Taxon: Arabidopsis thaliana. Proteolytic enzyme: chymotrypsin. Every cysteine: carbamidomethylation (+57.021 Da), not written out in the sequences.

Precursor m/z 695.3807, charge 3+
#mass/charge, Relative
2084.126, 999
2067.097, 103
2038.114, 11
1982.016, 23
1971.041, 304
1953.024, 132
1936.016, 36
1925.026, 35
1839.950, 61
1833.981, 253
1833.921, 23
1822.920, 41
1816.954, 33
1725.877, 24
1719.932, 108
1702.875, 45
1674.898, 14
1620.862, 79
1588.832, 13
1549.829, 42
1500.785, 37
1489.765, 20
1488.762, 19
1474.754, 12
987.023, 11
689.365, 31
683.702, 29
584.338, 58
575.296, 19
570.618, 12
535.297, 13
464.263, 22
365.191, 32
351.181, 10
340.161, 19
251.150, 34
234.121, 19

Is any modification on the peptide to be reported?
Nope.

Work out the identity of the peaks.
  251.150 b2
  340.161 int(PQN)
  365.191 b3
  464.263 b4
  535.297 b5
  575.296 b6-NH3
  584.338 y5
  689.365 prec-H2O+++
  1500.785 b13
  1549.829 y13
  1620.862 y14
  1719.932 y15
  1725.877 b15
  1816.954 y16-NH3
  1822.920 b16-NH3
  1833.981 y16
  1839.950 b16
  1925.026 a17
  1936.016 b17-NH3
  1953.024 b17
  1971.041 y17
  2084.126 prec

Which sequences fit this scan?
IHNVAGVCHRDLKPQNLL
Chance of being right: 0.99

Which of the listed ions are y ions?
y5, y13, y14, y15, y16 and y17.

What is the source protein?
Shaggy-related protein kinase eta (ASK7, Q39011), residues 155 to 172; number of other genes with the same peptide: 3.

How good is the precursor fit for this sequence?
We calculate m/z 695.3776, so the error is +4.5 ppm.